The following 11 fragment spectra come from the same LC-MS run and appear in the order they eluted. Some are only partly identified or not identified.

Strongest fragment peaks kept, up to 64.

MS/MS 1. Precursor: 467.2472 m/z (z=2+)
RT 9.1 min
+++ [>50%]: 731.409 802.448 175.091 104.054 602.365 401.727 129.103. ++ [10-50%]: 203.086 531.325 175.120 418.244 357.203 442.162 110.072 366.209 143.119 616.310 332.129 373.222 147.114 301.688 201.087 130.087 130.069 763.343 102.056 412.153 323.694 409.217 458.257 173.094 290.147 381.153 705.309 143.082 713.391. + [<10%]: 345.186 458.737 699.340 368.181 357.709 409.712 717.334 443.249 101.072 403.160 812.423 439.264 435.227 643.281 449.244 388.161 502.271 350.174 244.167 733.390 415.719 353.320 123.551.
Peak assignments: 175.12: y1, 290.15: y2, 418.24: y3, 531.33: y4, 602.37: y5, 301.69: y5 2+, 731.41: y6, 366.21: y6 2+, 802.45: y7, 401.73: y7 2+, 203.09: b2, 332.13: b3, 713.39: y6-H2O, 357.20: y6-H2O 2+, 175.09: a2, 458.74: precursor-NH3 2+, 173.09: int(AE-CO), 201.09: int(AE), 102.06: E immonium, 104.05: M immonium
Best hit: MAEALKDR (confidence 99%)

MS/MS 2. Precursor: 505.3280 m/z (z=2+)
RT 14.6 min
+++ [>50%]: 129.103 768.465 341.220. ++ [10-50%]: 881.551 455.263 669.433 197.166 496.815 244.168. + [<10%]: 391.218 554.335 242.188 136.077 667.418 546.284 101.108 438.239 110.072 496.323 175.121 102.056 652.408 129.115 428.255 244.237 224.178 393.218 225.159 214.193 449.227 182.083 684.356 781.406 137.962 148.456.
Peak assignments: 244.17: y2, 341.22: y3, 455.26: y4, 554.34: y5, 667.42: y6, 768.47: y7, 881.55: y8, 242.19: b2, 669.43: b6, 129.10: y1-H2O, 438.24: y4-NH3, 224.18: b2-H2O, 225.16: b2-NH3, 652.41: b6-NH3, 101.11: a1, 214.19: a2, 496.32: precursor-H2O 2+, 496.82: precursor-NH3 2+, 428.26: int(TLVN)
Best hit: KITLVNPPK (confidence 99%)

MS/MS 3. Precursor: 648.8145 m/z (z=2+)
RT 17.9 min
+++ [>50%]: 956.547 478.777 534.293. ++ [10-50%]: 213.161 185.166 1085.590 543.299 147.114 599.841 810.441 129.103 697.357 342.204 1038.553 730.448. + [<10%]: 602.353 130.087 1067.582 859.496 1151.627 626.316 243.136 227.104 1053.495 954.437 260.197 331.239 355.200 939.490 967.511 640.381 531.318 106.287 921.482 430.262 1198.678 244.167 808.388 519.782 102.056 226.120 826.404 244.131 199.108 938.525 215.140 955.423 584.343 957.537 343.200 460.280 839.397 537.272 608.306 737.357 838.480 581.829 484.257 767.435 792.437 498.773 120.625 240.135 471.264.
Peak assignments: 147.11: y1, 244.17: y2, 430.26: y4, 839.40: y7, 954.44: y8, 1053.50: y9, 244.13: b2, 343.20: b3, 129.10: y1-H2O, 130.09: y1-NH3, 226.12: b2-H2O, 227.10: b2-NH3
Best hit: DKVDYMDVSPK (confidence 80%)

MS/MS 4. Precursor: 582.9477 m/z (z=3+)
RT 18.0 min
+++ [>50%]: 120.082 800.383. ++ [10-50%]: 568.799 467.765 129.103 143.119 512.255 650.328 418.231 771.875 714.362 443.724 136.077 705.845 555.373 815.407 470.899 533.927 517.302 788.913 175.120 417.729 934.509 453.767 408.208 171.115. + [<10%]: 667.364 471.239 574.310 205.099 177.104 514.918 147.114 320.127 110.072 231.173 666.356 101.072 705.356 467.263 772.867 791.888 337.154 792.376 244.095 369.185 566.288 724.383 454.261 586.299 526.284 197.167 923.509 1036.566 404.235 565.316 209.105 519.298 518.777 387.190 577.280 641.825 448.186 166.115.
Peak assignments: 175.12: y1, 166.12: y2 2+, 815.41: y6, 408.21: y6 2+, 443.72: y7 2+, 512.26: y8 2+, 568.80: y9 2+, 650.33: y10 2+, 714.36: y11 2+, 771.88: y12 2+, 514.92: y12 3+, 800.38: y13 2+, 533.93: y13 3+, 205.10: b2, 320.13: b3, 448.19: b4, 705.36: y11-H2O 2+, 705.85: y11-NH3 2+, 177.10: a2, 209.11: int(HA), 244.10: int(DQ), 101.07: Q immonium, 110.07: H immonium, 120.08: F immonium, 136.08: Y immonium
Best hit: FGDQYLHAPED(me)ERR (confidence 50%); or FGDQYLHAPEDE(me)RR (confidence 15%); or FGDQYLHAPE(me)DERR (confidence 15%); or FGDQYLHAPEDER(me)R (confidence 10%)

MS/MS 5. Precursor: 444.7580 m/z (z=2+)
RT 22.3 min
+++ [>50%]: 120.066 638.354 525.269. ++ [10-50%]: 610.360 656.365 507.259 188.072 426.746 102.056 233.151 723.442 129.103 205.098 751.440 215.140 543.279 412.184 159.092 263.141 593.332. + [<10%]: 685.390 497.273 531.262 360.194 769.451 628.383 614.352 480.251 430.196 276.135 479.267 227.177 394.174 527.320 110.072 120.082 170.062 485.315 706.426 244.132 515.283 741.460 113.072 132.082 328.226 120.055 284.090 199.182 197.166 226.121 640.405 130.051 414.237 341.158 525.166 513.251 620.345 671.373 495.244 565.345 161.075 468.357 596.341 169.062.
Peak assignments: 120.07: y1, 233.15: y2, 430.20: b4, 543.28: b5, 656.37: b6, 769.45: b7, 215.14: y2-H2O, 328.23: y3-H2O, 741.46: y7-H2O, 169.06: b2-H2O, 284.09: b3-H2O, 412.18: b4-H2O, 525.27: b5-H2O, 263.14: b5-H2O 2+, 638.35: b6-H2O, 751.44: b7-H2O, 102.06: a1, 515.28: a5, 199.18: int(LL-CO), 227.18: int(LL), 244.13: int(DK), 414.24: int(GDKL), 468.36: int(KLLL)
Best hit: EGDKLLLT (confidence 98%)

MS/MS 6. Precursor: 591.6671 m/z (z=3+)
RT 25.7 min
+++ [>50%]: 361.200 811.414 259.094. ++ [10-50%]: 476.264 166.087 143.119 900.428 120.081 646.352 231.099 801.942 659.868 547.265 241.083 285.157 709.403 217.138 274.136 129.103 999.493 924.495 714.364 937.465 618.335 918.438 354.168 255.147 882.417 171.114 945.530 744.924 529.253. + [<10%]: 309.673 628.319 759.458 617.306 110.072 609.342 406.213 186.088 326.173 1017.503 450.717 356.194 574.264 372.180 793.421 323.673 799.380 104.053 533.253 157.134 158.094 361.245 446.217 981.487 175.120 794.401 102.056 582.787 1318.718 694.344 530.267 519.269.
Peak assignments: 361.25: y3, 759.46: y7, 945.53: y9, 609.34: y12 2+, 1318.72: y13, 659.87: y13 2+, 709.40: y14 2+, 744.92: y15 2+, 801.94: y16 2+, 171.11: b2, 285.16: b3, 356.19: b4, 129.10: y1-H2O, 793.42: y16-NH3 2+, 143.12: a2, 102.06: E immonium
Best hit: GINAVTSGKDAIGEVTLK (confidence 90%)

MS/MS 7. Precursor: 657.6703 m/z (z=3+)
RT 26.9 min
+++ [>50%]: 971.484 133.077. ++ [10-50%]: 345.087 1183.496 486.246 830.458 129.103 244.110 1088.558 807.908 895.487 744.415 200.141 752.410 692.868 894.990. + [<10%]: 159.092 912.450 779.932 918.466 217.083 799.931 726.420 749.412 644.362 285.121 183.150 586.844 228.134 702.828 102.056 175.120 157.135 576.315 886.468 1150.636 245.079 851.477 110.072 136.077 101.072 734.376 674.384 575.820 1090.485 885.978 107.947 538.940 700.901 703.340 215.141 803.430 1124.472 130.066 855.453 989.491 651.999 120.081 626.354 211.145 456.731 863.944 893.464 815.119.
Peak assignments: 175.12: y1, 752.41: y6, 851.48: y7, 1150.64: y10, 575.82: y10 2+, 692.87: y12 2+, 749.41: y13 2+, 799.93: y14 2+, 576.32: y15 3+, 245.08: b2, 855.45: y15-NH3 2+, 217.08: a2, 652.00: precursor-NH3 3+, 101.07: Q immonium, 102.06: E immonium, 136.08: Y immonium
Best hit: DEQTLAYGELVGKQTYR (confidence 90%)

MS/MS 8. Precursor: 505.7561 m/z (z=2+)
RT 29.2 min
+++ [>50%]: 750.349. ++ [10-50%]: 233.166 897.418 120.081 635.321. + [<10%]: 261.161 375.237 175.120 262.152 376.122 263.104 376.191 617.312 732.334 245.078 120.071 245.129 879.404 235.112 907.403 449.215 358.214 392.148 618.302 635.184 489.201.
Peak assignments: 175.12: y1, 262.15: y2, 375.24: y3, 635.32: y5, 750.35: y6, 897.42: y7, 449.22: y7 2+, 261.16: b2, 376.19: b3, 358.21: y3-NH3, 617.31: y5-H2O, 732.33: y6-H2O, 879.40: y7-H2O, 233.17: a2, 245.08: int(DE), 263.10: int(FD), 376.12: int(DEM), 392.15: int(FDE), 489.20: int(DEML), 120.08: F immonium
Best hit: LFDEMLSR (confidence 99%)

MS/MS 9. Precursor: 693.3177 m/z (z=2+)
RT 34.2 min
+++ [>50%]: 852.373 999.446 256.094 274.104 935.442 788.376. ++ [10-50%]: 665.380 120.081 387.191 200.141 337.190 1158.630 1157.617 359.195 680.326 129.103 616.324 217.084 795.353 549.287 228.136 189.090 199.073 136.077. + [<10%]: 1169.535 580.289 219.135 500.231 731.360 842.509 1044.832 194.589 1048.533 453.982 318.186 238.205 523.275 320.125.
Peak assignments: 549.29: y5, 680.33: y6, 795.35: y7, 852.37: y8, 999.45: y9, 500.23: y9 2+, 1169.54: y11, 217.08: b2, 274.10: b3, 387.19: b4, 616.32: y6-CH4SO, 731.36: y7-CH4SO, 788.38: y8-CH4SO, 935.44: y9-CH4SO, 1048.53: y10-CH4SO, 199.07: b2-H2O, 256.09: b3-H2O, 189.09: a2, 359.20: a4, 320.13: int(FGD), 120.08: F immonium
Best hit: DTGLFGDMAM(ox)VGR (confidence 95%)

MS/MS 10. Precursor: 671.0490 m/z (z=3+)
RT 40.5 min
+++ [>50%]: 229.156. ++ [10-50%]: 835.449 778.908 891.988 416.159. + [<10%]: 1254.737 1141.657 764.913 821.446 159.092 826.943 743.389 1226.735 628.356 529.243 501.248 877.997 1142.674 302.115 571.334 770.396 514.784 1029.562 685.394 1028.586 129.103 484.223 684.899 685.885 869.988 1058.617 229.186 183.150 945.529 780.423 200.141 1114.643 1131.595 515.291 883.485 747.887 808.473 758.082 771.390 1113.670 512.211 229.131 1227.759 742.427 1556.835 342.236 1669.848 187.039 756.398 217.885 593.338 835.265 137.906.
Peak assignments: 229.16: y2, 342.24: y3, 302.12: b2, 416.16: b3, 529.24: b4, 1131.60: b9, 743.39: b13 2+, 778.91: b14 2+, 835.45: b15 2+, 891.99: b16 2+, 684.90: y13-NH3 2+, 512.21: b4-NH3, 770.40: b14-NH3 2+, 826.94: b15-NH3 2+, 883.49: b16-NH3 2+, 501.25: a4, 159.09: W immonium
Best hit: WDNLPVHLRPEAGALLPL (confidence 90%)

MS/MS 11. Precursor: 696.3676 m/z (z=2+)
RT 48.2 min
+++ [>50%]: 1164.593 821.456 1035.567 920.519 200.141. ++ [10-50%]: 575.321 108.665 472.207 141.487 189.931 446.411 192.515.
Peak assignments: 575.32: y5, 821.46: y7, 920.52: y8, 1035.57: y9, 1164.59: y10, 472.21: b4, 200.14: a2
Best hit: NLEDVFVELTGR (confidence 90%)

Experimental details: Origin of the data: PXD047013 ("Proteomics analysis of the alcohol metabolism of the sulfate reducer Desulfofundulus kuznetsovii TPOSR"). Material from Desulfofundulus sp. TPOSR was analysed. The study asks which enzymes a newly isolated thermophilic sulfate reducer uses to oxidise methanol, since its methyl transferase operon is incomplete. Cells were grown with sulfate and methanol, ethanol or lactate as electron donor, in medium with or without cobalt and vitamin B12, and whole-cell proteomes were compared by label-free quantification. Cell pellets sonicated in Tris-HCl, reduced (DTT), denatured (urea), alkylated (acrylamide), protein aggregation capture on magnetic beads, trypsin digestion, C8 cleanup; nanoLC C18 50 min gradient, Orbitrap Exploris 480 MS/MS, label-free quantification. Sample conditions: strain: TPOSR (DSM 110707); genome: GCF_011393055.1; material: cells; treatment: methanol (20 mM) as electron donor; time: mid-exponential phase. The sample was digested using trypsin. The mass spectrometer used was Orbitrap Exploris 480, with HCD as the fragmentation method.